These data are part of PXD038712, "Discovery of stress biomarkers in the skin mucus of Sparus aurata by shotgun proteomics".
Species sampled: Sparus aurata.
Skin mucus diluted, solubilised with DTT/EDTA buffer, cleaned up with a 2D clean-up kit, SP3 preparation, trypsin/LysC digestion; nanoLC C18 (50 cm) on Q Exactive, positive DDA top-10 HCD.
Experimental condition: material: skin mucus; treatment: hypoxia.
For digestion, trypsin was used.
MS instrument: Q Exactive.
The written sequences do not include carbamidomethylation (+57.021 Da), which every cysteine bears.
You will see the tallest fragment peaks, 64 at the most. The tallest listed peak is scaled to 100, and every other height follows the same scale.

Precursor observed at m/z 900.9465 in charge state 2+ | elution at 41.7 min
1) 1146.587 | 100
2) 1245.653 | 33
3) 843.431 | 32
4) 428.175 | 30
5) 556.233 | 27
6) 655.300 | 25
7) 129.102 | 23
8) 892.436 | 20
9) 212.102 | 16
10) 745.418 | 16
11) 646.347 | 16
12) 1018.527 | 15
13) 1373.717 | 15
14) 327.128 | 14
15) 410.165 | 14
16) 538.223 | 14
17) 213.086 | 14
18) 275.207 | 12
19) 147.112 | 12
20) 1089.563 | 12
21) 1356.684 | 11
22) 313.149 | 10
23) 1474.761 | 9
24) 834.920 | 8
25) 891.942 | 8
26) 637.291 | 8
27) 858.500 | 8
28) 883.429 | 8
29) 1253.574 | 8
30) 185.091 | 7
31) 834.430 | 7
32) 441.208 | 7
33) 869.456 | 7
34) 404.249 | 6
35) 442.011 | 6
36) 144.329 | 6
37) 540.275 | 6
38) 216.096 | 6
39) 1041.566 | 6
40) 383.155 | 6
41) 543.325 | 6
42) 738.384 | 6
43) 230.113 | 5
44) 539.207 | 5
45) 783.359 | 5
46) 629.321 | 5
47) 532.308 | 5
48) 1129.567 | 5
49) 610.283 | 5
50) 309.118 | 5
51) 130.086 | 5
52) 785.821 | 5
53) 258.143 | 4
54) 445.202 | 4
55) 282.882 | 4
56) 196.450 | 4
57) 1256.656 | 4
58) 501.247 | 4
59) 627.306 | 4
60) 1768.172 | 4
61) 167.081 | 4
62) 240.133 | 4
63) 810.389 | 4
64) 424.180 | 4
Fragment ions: y_1+ +K at 147.112; y_2+ +K at 275.207; y_3+ +E at 404.249; y_4+ +Q at 532.308; y_5+ +N at 646.347; y_6+ +V at 745.418; y_7+ +I at 858.500; y_8+ +C at 1018.527; y_9+ +A at 1089.563; y_10+ +G at 1146.587; y_11+ +V at 1245.653; y_12+ +Q at 1373.717; y_13+ +T at 1474.761; y_15++ +PN at 843.431; b_2+ +DP at 213.086; b_3+ +N at 327.128; b_4+ +T at 428.175; b_5+ +Q at 556.233; b_6+ +V at 655.300; b_8+ +GA at 783.359; y_1-H2O+ at 129.102; y_1-NH3+ at 130.086; y_5-NH3+ at 629.321; y_10-NH3+ at 1129.567; y_12-NH3+ at 1356.684; y_15-H2O++ at 834.430; y_15-NH3++ at 834.920; b_3-H2O+ at 309.118; b_4-H2O+ at 410.165; b_5-H2O+ at 538.223; b_5-NH3+ at 539.207; b_6-H2O+ at 637.291; a_2+ at 185.091; a_6+ at 627.306; prec-H2O++ at 891.942; prec-NH3++ at 892.436; int(PN) at 212.102; int(NT) at 216.096; int(TQ) at 230.113; int(EK-H2O) at 240.133; int(EK) at 258.143; int(PNT) at 313.149; int(PNTQ) at 441.208; int(PNTQV) at 540.275
Candidate: DPNTQVGACIVNQEKK, 0.99
Mods: only the fixed ones
Chemical formula: C74H125N23O27S
Precursor neutral mass: 1799.878 Da
Residues whose order the peaks leave open: none